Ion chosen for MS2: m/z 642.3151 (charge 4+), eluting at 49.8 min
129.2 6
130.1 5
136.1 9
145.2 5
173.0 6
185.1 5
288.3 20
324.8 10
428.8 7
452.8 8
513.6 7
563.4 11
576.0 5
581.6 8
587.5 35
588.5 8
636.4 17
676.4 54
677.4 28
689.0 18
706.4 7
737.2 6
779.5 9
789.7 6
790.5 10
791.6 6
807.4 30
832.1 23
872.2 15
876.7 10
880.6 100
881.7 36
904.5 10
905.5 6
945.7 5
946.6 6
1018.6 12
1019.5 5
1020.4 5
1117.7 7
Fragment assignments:
m/z 288.3: y2 +LR
m/z 706.4: y6
m/z 904.5: y8 +PT
m/z 1018.6: y9 +N
m/z 1117.7: y10 +V
m/z 563.4: b5
m/z 676.4: b6 +I
m/z 452.8: b8++ or y8++
m/z 587.5: y16+++ or b16+++
m/z 779.5: a7 or y14-H2O++
m/z 790.5: b7-NH3 or y7-NH3
m/z 807.4: y7 or b7
m/z 832.1: y15++ or b15++
m/z 880.6: y16++ or b16++
m/z 677.4: b6 13C
m/z 905.5: y8 13C
m/z 1019.5: y9 13C
Matches:
1. FRASTIMPSSSFHVNPTSSEDLR: probable
Calculated mass: 2565.2282 Da; Mass error: +1.2 ppm; Bonds covered: 7 of 22; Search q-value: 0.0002; From protein: Rab11 family-interacting protein 2 (Rab11fip2, G3XA57); Position in protein: 412-434; Neutral mass: 2565.231 Da; Order not fixed by the main ion series: F1-T5, M7-H13, P16-T17, S18-D21, L22-R23

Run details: The sample comes from Mus musculus. Recorded for this sample: strain: Swiss; material: brain synaptic membrane fraction; time: postnatal day 15; extract: immunoprecipitation, on-bead tryptic digest. Protease: trypsin. Instrument and fragmentation method: Orbitrap Fusion Lumos, HCD. Fragment masses are of low resolution, good to about 0.5 m/z.